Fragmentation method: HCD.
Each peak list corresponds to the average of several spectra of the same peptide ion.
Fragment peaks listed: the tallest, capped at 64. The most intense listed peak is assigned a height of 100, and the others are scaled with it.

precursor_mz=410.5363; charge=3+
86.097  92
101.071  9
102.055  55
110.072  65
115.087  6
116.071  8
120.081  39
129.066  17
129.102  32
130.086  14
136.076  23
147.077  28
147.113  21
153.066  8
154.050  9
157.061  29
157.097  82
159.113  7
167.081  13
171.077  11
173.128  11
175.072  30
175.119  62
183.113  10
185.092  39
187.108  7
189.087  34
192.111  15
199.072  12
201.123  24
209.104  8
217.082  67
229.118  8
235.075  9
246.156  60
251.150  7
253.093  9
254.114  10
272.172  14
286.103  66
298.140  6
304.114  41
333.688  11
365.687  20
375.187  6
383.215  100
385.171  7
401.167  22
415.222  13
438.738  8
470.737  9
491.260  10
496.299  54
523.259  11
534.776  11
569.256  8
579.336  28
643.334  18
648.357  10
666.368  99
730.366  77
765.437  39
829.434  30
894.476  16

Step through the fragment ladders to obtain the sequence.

Charge 3+ and m/z 410.5363 put the neutral mass of the precursor at 1228.587 Da.

y ladder, starting at 19.018 for water plus a proton, read from the C-terminus:
y1 175.119: +156.101 = R
y2 246.156: +71.037 = A
y3 383.215: +137.059 = H
y4 496.299: +113.084 = L/I
y5 643.334: +147.035 = M(+15.99)
y6 730.366: +87.032 = S
y7 829.434: +99.068 = V
Between the last y ion and the whole peptide (MH+): 400.16 = residues left unassigned

b ions, from the N-terminus, starting at a proton (1.007):
b2 185.092: +184.085 = maybe P + S; order not shown
b4 401.167: +216.075 = maybe C + L/I, or D + T, or E + S; order not shown

So far the sequence reads [184.085 Da][216.075 Da]VSM(ox)LHAR, with masses in place of the unread parts. Read L as L or I.

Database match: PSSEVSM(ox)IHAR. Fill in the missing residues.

184.085: PS, 184.085 by calculation
216.075: SE, 216.075 by calculation
Calculated mass 1228.587 Da; observed 1228.587 Da.

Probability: 0.99
Peak assignments: immonium L/I = 86.097 | immonium E = 102.055 | immonium H = 110.072 | internal SS-28 = 147.077 | internal SS-18 = 157.061 | a2 = 157.097 | internal VS-28 = 159.113 | b2-18 = 167.081 | internal SS = 175.072 | y1 = 175.119 | b2 = 185.092 | internal VS = 187.108 | internal SE-28 = 189.087 | y3(2+) = 192.111 | internal SE-18 = 199.072 | internal EV-28 = 201.123 | internal HA = 209.104 | internal SE = 217.082 | internal EV = 229.118 | internal SM(ox) = 235.075 | y2 = 246.156 | internal IH = 251.150 | b3-18 = 254.114 | internal SSE-18 = 286.103 | internal SSE = 304.114 | y6-64(2+) = 333.688 | y6(2+) = 365.687 | y3 = 383.215 | b4 = 401.167 | y7(2+) = 415.222 | y8-18(2+) = 470.737 | y9-64(2+) = 491.260 | y4 = 496.299 | y9(2+) = 523.259 | b6-18 = 569.256 | y5-64 = 579.336 | y5 = 643.334 | y6-64 = 666.368 | y6 = 730.366 | y7-64 = 765.437 | y7 = 829.434 | y8-64 = 894.476